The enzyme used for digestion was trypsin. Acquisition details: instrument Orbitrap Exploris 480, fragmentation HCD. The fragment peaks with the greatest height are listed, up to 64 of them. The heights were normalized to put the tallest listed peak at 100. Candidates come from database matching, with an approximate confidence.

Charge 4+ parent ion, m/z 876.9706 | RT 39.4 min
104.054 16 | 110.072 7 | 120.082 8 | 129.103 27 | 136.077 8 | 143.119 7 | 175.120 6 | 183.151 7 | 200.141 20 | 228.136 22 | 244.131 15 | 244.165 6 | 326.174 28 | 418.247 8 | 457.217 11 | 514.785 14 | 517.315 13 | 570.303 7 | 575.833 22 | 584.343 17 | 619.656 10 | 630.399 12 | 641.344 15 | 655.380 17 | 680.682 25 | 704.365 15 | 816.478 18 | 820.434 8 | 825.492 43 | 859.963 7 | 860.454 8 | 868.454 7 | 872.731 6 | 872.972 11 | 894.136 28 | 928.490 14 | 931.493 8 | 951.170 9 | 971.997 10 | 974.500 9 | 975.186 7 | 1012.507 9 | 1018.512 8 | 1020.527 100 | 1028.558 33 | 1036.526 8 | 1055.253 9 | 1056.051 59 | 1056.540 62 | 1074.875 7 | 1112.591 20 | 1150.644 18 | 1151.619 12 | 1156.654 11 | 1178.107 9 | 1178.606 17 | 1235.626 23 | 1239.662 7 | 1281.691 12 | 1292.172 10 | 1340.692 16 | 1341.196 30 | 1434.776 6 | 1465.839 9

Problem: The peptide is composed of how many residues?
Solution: Peptide length = 32 residues.

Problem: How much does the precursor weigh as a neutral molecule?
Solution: Taking the proton mass 1.00728 off the m/z and then multiplying by 4 gives 3503.853 Da.

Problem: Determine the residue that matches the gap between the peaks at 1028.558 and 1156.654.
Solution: Difference 128.096, in line with lysine (K) (residue mass 128.095).

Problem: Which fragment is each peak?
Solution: 175.120 [y1 +R]; 418.247 [y4 +AAT]; 517.315 [y5 +V]; 630.399 [y6 +I]; 816.478 [y7 +W]; 931.493 [y8 +D]; 1028.558 [y9 +P]; 514.785 [y9^2+]; 1156.654 [y10 +K]; 859.963 [y15^2+]; 928.490 [y16^2+ +H]; 971.997 [y17^2+ +S]; 1020.527 [y18^2+ +P]; 680.682 [y18^3+]; 1056.051 [y19^2+ +A]; 704.365 [y19^3+]; 1112.591 [y20^2+ +I]; 1178.107 [y21^2+ +M]; 1235.626 [y22^2+ +D]; 1292.172 [y23^2+ +I]; 1340.692 [y24^2+ +P]; 894.136 [y24^3+]; 974.500 [y27^3+ +AGL]; 228.136 [b2 +NL]; 584.343 [b5 +DKL]; 655.380 [b6 +A]; 825.492 [b8 +GL]; 1150.644 [b11 +PID]; 575.833 [b11^2+]; 1281.691 [b12 +M]; 641.344 [b12^2+]; 1465.839 [b14 +IA]; 200.141 [a2]; 244.131 [DK internal]; 326.174 [PID internal]; 457.217 [PIDM internal]; 570.303 [PIDMI internal]; 104.054 [M immonium]; 110.072 [H immonium]; 136.077 [Y immonium]; 1178.606 [y21^2+ iso1]; 1341.196 [y24^2+ iso1]

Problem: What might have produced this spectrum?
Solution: NLDKLAGLPIDMIAPSHGQVYDKPDWIVAATR
ID confidence: 0.99

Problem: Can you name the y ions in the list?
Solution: y1, y4, y5, y6, y7, y8, y9, y10, y15, y16, y17, y18, y19, y20, y21, y22, y23, y24 and y27.